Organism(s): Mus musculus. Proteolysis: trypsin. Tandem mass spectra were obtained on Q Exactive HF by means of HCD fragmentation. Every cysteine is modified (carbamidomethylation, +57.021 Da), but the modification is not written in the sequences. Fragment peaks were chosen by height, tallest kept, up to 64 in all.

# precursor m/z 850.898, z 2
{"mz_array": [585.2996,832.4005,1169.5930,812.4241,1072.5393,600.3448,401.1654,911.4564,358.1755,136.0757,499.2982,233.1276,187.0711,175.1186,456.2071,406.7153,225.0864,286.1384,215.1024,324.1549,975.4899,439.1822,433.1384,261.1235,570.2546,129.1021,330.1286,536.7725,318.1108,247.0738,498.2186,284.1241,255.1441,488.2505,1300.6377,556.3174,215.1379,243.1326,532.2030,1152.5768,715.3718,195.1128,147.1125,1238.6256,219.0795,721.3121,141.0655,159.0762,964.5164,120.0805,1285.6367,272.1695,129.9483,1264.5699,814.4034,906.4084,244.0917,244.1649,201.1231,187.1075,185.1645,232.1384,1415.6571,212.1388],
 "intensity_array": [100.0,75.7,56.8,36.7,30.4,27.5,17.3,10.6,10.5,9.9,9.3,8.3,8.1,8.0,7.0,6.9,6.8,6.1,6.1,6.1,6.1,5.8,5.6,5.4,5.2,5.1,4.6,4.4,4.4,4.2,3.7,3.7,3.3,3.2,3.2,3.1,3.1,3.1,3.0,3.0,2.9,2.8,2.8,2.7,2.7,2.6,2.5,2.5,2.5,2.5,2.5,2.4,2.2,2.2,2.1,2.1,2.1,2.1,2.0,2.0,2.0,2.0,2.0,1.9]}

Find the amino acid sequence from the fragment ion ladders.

The precursor appears at m/z 850.898 with charge 2+; its neutral mass is 1699.781 Da.

y ions in order from the C-terminus, measured from water plus a proton (19.018):
y1 175.1186: +156.1008 = R
y(n) 499.2982: +324.1796 = residues not identified by this step
y(n) 600.3448: +101.0466 = T
y(n) 715.3718: +115.0270 = D
y(n) 812.4241: +97.0523 = P
y(n) 975.4899: +163.0658 = Y
y(n) 1072.5393: +97.0494 = P
y(n) 1169.5930: +97.0537 = P
y(n) 1300.6377: +131.0447 = M
y(n) 1415.6571: +115.0194 = D
From the end of the y ladder to the whole peptide (MH+): 285.13 = maybe E + R, or V + W; order not shown

The b series goes from the N-terminus, and its starting value is a proton (1.007):
b(n) 187.0711: +186.0638 = maybe W, or A + D, or E + G; order not shown
b(n) 286.1384: +99.0673 = V
b(n) 401.1654: +115.0270 = D
b(n) 532.2030: +131.0376 = M

From these steps alone: [186.0638]VDMPPYPDT[324.1796]R.

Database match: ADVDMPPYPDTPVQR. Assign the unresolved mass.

The gap of 186.0638 is AD, calculated 186.064.
The gap of 324.1796 is PVQ, calculated 324.180.
Its calculated mass is 1699.788 Da, and the precursor gives 1699.781.

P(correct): 99%
Labelled peaks: 136.0757 is Imm-Y, 159.0762 is a2, 175.1186 is y1, 187.0711 is b2, 187.1075 is internal DV-CO, 195.1128 is internal PP, 215.1024 is internal DV, 219.0795 is internal DM-CO, 233.1276 is internal PY-CO, 247.0738 is internal DM, 261.1235 is internal PY, 286.1384 is b3, 330.1286 is internal DVD, 358.1755 is internal PPY, 401.1654 is b4, 406.7153 is y7²⁺, 488.2505 is y8²⁺, 499.2982 is y4, 532.2030 is b5, 536.7725 is y9²⁺, 570.2546 is internal PPYPD, 585.2996 is y10²⁺, 600.3448 is y5, 715.3718 is y6, 812.4241 is y7, 975.4899 is y8, 1072.5393 is y9, 1169.5930 is y10, 1300.6377 is y11, 1415.6571 is y12